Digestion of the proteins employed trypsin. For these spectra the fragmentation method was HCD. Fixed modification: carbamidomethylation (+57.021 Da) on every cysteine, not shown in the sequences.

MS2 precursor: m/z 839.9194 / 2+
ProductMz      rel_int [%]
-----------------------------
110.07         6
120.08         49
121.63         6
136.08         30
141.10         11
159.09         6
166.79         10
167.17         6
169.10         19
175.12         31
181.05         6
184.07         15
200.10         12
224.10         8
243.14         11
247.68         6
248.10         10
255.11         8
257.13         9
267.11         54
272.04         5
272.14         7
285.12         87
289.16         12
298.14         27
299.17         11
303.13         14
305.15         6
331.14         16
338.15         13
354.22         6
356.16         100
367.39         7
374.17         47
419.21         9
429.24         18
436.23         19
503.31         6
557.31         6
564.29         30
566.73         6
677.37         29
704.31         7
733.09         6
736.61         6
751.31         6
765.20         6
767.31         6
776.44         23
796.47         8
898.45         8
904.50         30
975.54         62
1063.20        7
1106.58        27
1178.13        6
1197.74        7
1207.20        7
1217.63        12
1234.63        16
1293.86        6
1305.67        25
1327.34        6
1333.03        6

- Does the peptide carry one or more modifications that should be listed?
  Yes, it has carbamylation on the N-terminus.

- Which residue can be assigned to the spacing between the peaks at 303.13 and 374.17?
  The interval measures 71.04 and matches alanine (A), residue mass 71.04.

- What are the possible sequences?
  1. [Carbamyl]-GTTAAQMAQVLQFNR 99%

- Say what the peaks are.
  356.16 (b4-H2O), 285.12 (b3-H2O), 975.54 (y8), 120.08 (immonium F), 374.17 (b4), 175.12 (y1), 904.50 (y7), 564.29 (y4), 677.37 (y5), 1106.58 (y9), 1305.67 (y11), 776.44 (y6), 436.23 (y3), 1234.63 (y10), 331.14 (int. AQM), 184.07 (b2-H2O), 303.13 (b3), 200.10 (int. AQ), 289.16 (y2), 299.17 (int. AQV), 419.21 (y3-NH3), 704.31 (b7), 272.14 (y2-NH3)